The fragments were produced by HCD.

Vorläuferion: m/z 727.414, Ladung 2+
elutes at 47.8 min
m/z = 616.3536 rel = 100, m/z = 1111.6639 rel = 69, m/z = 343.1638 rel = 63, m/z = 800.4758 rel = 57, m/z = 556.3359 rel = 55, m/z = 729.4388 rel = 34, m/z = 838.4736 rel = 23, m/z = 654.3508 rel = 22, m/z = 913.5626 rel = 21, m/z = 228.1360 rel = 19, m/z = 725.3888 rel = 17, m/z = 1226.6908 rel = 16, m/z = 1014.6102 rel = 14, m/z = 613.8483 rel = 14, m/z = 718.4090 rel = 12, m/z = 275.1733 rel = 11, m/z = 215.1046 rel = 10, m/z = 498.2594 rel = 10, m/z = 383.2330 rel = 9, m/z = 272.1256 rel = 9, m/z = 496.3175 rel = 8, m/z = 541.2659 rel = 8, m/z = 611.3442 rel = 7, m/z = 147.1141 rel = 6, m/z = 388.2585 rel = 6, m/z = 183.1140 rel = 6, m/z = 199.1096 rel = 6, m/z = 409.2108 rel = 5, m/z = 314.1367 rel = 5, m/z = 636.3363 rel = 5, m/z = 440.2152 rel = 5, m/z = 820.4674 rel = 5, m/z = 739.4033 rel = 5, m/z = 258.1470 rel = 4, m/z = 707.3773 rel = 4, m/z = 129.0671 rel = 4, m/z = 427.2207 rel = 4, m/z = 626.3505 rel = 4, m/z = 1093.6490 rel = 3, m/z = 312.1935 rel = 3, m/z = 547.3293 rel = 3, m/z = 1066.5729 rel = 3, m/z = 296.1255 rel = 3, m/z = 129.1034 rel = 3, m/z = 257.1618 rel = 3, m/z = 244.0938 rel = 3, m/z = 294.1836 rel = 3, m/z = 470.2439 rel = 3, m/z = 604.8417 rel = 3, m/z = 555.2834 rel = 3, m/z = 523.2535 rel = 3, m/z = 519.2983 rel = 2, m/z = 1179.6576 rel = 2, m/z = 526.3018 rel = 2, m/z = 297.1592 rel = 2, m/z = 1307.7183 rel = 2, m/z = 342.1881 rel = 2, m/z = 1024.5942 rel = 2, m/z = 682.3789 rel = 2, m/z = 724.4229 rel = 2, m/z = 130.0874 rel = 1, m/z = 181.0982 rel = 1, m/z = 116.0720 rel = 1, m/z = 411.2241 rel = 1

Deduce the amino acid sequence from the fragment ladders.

The precursor m/z of 727.414 at charge 2+ translates to a neutral mass of 1452.813 Da.

y ladder as read from the C-terminus, with water plus a proton (19.018) as the base:
y1 147.1141: +128.0963 = K
y2 275.1733: +128.0592 = Q
y3 388.2585: +113.0852 = L/I
y4 519.2983: +131.0398 = M
y5 616.3536: +97.0553 = P
y6 729.4388: +113.0852 = L/I
y7 800.4758: +71.0370 = A
y8 913.5626: +113.0868 = L/I
y9 1014.6102: +101.0476 = T
y10 1111.6639: +97.0537 = P
y11 1226.6908: +115.0269 = D
MH+ exceeds the last y ion by 227.13, corresponding to a gap (could be A + R, or L/I + N, or Q + V, in either order)

b series, reading in from the N-terminus, initial value a proton (1.007):
b? 129.0671: +128.0598 = a gap (could be Q, or A + G, in either order)
b? 228.1360: +99.0689 = V
b? 343.1638: +115.0278 = D
b? 440.2152: +97.0514 = P
b? 541.2659: +101.0507 = T
b? 654.3508: +113.0849 = L/I
b? 725.3888: +71.0380 = A
b? 838.4736: +113.0848 = L/I
b? 1066.5729: +228.0993 = a gap (could be D + L/I, or E + V, or M + P, or N + N, in either order)
b? 1179.6576: +113.0847 = L/I
b? 1307.7183: +128.0607 = Q
What is left from the last b ion to MH+ less water: 128.09 = K

Reading, N- to C-terminus: [128.0598 Da]VDPTLALPMLQK (unresolved stretches are given as masses). Each L may be isoleucine.

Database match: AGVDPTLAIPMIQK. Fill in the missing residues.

128.0598: AG, 128.059 by calculation
The whole peptide comes to 1452.801 Da, against 1452.813 measured.

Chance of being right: 99%
Peak identities: [(616.3536, "y5+"), (1111.6639, "y10+"), (343.1638, "b4+"), (800.4758, "y7+"), (556.3359, "y10++"), (729.4388, "y6+"), (838.4736, "b9+"), (654.3508, "b7+"), (913.5626, "y8+"), (228.1360, "b3+"), (725.3888, "b8+"), (1226.6908, "y11+"), (1014.6102, "y9+"), (613.8483, "y11++"), (718.4090, "prec-H2O++"), (275.1733, "y2+"), (215.1046, "internal-VD"), (383.2330, "internal-PTLA"), (272.1256, "internal-GVD"), (496.3175, "internal-PTLAI"), (541.2659, "b6+"), (147.1141, "y1+"), (388.2585, "y3+"), (199.1096, "internal-PT"), (314.1367, "internal-DPT"), (636.3363, "b7-H2O+"), (440.2152, "b5+"), (820.4674, "b9-H2O+"), (258.1470, "y2-NH3+"), (707.3773, "b8-H2O+"), (129.0671, "b2+"), (427.2207, "internal-DPTL"), (1093.6490, "y10-H2O+"), (312.1935, "internal-PTL"), (547.3293, "y10-H2O++"), (1066.5729, "b11+"), (296.1255, "internal-DPT-H2O"), (129.1034, "y1-H2O+"), (257.1618, "y2-H2O+"), (294.1836, "internal-PTL-H2O"), (470.2439, "internal-PMIQ"), (604.8417, "y11-H2O++"), (523.2535, "b6-H2O+"), (519.2983, "y4+"), (1179.6576, "b12+"), (1307.7183, "b13+"), (342.1881, "internal-IPM"), (130.0874, "y1-NH3+"), (181.0982, "internal-PT-H2O")]